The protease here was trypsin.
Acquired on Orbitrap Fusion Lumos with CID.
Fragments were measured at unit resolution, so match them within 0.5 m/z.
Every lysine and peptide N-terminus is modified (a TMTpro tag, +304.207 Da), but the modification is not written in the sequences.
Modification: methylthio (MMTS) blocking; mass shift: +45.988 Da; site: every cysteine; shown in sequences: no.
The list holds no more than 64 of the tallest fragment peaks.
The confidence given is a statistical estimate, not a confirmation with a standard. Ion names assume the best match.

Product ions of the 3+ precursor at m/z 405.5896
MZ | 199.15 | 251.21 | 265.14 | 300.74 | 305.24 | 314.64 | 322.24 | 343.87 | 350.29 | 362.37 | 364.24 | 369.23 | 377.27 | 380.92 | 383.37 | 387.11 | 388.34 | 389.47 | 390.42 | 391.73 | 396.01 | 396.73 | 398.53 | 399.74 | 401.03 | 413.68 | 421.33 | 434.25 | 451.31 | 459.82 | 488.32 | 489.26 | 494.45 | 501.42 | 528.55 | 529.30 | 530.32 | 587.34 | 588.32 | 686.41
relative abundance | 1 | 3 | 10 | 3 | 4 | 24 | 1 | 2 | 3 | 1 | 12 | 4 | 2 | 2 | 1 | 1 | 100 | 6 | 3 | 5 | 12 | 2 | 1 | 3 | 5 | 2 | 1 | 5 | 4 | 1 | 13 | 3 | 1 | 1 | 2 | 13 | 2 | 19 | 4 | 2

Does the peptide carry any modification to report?
Modifications to report: none.

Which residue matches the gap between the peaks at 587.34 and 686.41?
Between the peaks lies a gap of 99.07, matching valine (V), for which the residue mass is 99.07.

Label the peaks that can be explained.
m/z 488.32: y4
m/z 587.34: y5 +V
m/z 686.41: y6 +V
m/z 529.30: b2 +SH
m/z 265.14: b2^2+
m/z 314.64: b3^2+ +V
m/z 364.24: a1 or b4^2+
m/z 489.26: y4 iso1
m/z 530.32: b2 iso1
m/z 588.32: y5 iso1

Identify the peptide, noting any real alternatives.
SHVVVITR
Confidence: high
Competing matches: nothing close

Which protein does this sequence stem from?
Inactive tyrosine-protein kinase PEAK1 (PEAK1, Q9H792), residues 1457 to 1464.